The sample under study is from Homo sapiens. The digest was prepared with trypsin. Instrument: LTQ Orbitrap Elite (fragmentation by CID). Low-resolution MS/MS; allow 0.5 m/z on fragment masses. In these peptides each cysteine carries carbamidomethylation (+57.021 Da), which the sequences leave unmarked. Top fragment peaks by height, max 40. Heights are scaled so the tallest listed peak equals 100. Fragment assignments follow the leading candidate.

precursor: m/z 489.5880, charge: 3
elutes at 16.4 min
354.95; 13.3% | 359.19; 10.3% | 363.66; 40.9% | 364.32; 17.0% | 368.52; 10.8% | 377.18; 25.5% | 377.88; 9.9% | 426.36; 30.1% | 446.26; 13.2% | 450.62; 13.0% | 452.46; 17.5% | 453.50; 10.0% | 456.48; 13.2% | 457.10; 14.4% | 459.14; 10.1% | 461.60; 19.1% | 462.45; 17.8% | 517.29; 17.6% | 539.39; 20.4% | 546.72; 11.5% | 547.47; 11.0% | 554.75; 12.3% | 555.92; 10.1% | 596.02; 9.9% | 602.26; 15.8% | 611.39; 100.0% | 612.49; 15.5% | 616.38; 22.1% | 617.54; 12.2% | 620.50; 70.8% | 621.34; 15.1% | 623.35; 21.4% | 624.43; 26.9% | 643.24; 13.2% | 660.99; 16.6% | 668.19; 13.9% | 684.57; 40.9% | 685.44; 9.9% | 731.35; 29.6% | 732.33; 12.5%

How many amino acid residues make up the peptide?
Its length is 13 residues.

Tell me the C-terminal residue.
Lysine, K.

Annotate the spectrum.
620.50 is y(11)²⁺ | 684.57 is y(12)²⁺ | 426.36 is b(7)²⁺ | 731.35 is y(7) | 616.38 is y(6) | 623.35 is b(5) | 517.29 is y(5) | 660.99 is b(12)²⁺ | 446.26 is y(4) | 732.33 is y(7) iso1 | 554.75 is b(10)²⁺ | 359.19 is y(3)

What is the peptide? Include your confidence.
VKEEHLDVASPDK (prob. 0.99)

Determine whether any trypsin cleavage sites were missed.
1, after K2.

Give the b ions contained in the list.
b5, b7, b10 and b12.